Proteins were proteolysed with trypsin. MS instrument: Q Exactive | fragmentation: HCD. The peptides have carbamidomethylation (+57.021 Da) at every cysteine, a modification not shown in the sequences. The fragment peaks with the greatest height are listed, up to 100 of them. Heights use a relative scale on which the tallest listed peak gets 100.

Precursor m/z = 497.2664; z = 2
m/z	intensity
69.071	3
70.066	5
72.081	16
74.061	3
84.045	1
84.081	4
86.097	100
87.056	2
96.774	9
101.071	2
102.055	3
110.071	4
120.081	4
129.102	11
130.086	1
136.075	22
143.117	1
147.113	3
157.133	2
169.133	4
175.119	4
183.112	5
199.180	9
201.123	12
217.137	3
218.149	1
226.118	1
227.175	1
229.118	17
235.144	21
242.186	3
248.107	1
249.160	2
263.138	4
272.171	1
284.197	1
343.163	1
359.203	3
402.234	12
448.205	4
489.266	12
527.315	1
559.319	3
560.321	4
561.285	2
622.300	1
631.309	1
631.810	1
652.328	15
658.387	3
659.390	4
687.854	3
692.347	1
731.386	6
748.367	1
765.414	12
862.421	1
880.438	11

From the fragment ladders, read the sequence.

The precursor m/z of 497.2664 at charge 2+ translates to a neutral mass of 992.518 Da.

y series, C-terminal residue first, counted from water plus a proton (19.018):
y1 147.113: +128.095 = K
y2 218.149: +71.036 = A
y4 402.234: +184.085 = a gap consistent with P + S
y5 489.266: +87.032 = S
y6 652.328: +163.062 = Y
y7 765.414: +113.086 = L/I
y8 880.438: +115.024 = D
Taking the last y ion from MH+ leaves 113.09 = L/I

These steps get as far as LDLYS<184.085>AK, leaving the gaps open. Any L could be I.

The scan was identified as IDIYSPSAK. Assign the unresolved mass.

PS weighs 184.085, for the gap of 184.085.
Whole peptide: calculated 992.518 Da, measured 992.518.

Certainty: 99%
Labelled peaks: y_1 147.11 | y_2 218.15 | y_4 402.23 | y_5 489.27 | y_6 652.33 | y_7 765.41 | y_8 880.44 | b_2 229.12 | y_1-H2O 129.10 | y_1-NH3 130.09 | y_8-H2O 862.42 | a_2 201.12 | int(SPSA) 343.16 | immonium P 70.07 | immonium K-NH3 84.08 | immonium L/I 86.10 | immonium Y 136.08